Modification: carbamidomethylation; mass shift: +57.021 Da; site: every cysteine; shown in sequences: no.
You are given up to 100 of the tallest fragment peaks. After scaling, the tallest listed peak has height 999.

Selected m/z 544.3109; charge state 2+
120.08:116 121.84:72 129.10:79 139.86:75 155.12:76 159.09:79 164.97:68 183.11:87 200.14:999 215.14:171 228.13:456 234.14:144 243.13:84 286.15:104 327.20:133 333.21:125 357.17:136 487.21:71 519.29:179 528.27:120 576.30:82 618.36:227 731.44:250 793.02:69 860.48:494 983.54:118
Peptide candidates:
- NLEIVWVSK [very strong]
Formula: C51H82N12O14
Calculated mass: 1086.6073 Da
Error: -0.1 ppm
Matched intensity: 79%
Backbone bonds with an ion: 6 of 8
Protein match: protein-disulfide reductase (C30H6.8, Q9XVR3)
Location: 88-96
Organism: Caenorhabditis elegans
Peaks accounted for:
234.14 → y2
333.21 → y3
519.29 → y4
618.36 → y5
731.44 → y6
860.48 → y7
228.13 → b2
357.17 → b3
129.10 → y1-H2O
200.14 → a2
215.14 → internal-LE-CO
243.13 → internal-LE
286.15 → internal-VW
528.27 → internal-EIVW
159.09 → imm(W)

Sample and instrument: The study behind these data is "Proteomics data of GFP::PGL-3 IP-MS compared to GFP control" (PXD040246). Sample origin: Caenorhabditis elegans. Recorded for this sample: material: embryos; treatment: heat stress (26 °C); extract: GFP-Trap immunoprecipitation. Enzyme used for proteolysis: trypsin. Acquired on Orbitrap Exploris 480 with HCD.